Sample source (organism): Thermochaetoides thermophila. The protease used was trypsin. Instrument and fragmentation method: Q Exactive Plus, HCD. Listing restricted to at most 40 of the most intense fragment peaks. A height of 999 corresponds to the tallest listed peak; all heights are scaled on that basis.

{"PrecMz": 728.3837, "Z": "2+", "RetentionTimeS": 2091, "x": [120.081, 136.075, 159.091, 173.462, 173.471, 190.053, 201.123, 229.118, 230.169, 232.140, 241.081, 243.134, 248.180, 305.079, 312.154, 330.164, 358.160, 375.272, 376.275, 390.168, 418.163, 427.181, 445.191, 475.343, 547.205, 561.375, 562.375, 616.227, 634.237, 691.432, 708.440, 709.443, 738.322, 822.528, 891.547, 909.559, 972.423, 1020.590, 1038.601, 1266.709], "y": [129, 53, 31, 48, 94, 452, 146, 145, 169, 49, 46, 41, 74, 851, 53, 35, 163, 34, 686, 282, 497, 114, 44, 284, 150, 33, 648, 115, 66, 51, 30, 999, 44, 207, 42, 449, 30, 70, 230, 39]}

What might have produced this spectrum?
[+42.0106]-M[+15.9949]DLESLFSVK[+229.1629]
Chance of being right: 99%

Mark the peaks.
120.081 is Imm-F; 190.053 is b1; 201.123 is int(SL); 229.118 is int(DL); 230.169 is whole tag; 241.081 is b2-CH4SO; 243.134 is int(LE); 305.079 is b2; 312.154 is int(LES-H2O); 330.164 is int(LES); 358.160 is int(DLE); 376.275 is y1; 390.168 is a3; 418.163 is b3; 445.191 is int(DLES); 475.343 is y2; 547.205 is b4; 562.375 is y3; 616.227 is b5-H2O; 634.237 is b5; 691.432 is y4-H2O; 709.443 is y4; 822.528 is y5; 891.547 is y6-H2O; 909.559 is y6; 1020.590 is y7-H2O; 1038.601 is y7; 1266.709 is y9

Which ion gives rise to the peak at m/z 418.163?
The peak at m/z 418.163 is b3: the first 3 residues (MDL), charge 1+.